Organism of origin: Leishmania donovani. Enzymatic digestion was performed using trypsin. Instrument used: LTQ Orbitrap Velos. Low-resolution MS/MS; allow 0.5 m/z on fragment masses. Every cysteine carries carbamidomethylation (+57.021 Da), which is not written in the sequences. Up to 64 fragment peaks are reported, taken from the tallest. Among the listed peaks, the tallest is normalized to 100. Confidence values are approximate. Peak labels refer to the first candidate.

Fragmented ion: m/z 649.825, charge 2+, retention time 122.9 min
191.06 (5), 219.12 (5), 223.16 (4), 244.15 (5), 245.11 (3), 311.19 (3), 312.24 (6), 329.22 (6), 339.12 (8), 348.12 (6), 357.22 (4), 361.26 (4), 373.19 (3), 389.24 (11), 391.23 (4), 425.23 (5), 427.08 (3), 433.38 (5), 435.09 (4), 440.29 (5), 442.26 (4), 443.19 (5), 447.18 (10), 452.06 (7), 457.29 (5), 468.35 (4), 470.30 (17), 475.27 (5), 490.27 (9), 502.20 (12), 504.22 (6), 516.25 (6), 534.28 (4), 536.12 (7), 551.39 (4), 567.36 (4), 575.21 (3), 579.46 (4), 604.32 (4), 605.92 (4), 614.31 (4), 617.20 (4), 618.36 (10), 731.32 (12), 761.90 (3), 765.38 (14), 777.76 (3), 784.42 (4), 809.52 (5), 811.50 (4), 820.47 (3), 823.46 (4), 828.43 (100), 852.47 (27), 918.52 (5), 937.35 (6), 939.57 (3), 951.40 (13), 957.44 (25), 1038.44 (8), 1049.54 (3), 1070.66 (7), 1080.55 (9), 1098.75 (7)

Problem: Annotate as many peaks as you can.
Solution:
ion	m/z
y3	361.26
y4	490.27
y5	618.36
y6	765.38
y7	852.47
y8	951.40
y9	1080.55
y10²⁺	614.31
b2	219.12
b3	348.12
b4	447.18
b5	534.28
b7	809.52
y2-H2O	244.15
b5-H2O	516.25
a2	191.06

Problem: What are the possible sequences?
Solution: AFEVSFQEVDK
Chance of being right: 99%
Close rivals: none

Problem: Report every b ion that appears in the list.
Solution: b2, b3, b4, b5 and b7.

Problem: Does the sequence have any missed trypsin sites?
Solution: No missed cleavages.

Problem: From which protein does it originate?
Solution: Protein phosphatase 2C family protein (CGC21_12610, E9BTB5), residues 92 to 102; number of other genes with the same peptide: 2.

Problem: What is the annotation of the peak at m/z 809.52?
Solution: m/z 809.52 is due to b7, that is, the first 7 residues (AFEVSFQ), charge 1+.